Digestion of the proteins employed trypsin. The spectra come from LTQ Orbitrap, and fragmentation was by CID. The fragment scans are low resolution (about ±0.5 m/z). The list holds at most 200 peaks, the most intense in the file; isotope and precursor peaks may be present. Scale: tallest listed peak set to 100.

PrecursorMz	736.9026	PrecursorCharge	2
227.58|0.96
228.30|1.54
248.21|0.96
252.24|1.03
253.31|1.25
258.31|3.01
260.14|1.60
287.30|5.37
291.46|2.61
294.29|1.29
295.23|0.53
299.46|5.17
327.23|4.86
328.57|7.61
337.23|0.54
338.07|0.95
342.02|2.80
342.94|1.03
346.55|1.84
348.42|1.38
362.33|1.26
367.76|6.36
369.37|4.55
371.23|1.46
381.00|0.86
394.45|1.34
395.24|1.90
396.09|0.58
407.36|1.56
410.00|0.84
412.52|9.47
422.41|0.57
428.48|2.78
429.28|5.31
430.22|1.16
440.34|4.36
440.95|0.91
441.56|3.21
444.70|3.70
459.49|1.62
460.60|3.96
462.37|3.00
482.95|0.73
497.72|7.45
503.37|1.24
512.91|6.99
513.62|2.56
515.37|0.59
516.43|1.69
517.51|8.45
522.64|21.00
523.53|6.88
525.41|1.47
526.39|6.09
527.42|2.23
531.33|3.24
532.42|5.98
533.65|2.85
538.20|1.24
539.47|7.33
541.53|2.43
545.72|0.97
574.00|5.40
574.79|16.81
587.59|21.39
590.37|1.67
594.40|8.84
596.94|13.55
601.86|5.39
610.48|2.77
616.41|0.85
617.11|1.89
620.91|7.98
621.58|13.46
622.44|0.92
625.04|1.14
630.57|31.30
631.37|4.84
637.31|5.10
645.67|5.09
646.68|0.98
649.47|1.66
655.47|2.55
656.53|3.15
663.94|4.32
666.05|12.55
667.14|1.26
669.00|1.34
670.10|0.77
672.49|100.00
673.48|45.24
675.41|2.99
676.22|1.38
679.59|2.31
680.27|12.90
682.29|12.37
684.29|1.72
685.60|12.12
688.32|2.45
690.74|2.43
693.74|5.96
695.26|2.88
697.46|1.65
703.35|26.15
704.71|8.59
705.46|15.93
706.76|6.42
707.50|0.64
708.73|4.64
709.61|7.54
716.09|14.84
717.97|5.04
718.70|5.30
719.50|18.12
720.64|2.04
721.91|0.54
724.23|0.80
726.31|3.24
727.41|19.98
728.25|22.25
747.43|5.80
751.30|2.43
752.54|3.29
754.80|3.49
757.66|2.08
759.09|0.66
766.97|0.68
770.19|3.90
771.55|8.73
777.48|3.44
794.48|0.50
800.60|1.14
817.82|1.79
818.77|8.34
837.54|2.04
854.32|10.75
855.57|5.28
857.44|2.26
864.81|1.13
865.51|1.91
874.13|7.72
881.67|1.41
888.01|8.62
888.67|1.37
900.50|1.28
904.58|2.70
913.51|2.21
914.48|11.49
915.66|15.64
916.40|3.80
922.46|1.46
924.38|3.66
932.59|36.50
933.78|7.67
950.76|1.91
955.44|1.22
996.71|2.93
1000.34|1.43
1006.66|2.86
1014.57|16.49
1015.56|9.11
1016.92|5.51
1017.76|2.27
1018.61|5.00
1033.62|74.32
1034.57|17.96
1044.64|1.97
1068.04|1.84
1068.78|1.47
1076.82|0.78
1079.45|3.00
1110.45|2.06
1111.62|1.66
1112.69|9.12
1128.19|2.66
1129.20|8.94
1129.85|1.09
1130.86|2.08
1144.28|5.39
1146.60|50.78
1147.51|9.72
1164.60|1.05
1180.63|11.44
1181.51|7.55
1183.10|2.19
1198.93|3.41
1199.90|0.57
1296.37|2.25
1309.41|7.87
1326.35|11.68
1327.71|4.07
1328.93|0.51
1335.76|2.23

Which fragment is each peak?
703.35 y_6
932.59 y_8
1033.62 y_9
517.51 y_9^2
1146.60 y_10
630.57 y_11^2
680.27 y_12^2
327.23 b_4
440.34 b_5
541.53 b_6
655.47 b_7
1014.57 b_10
258.31 y_2-NH3
685.60 y_6-H2O
914.48 y_8-H2O
621.58 y_11-H2O^2
752.54 b_8-H2O
1180.63 b_12-H2O
412.52 a_5
728.25 prec-H2O^2
933.78 y_8 13C
1015.56 b_10 13C
1034.57 y_9 13C
1147.51 y_10 13C

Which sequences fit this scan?
GGVILTNDEDLAKK
Confidence in the match: 99%

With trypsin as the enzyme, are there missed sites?
1, on the C-terminal side of K13.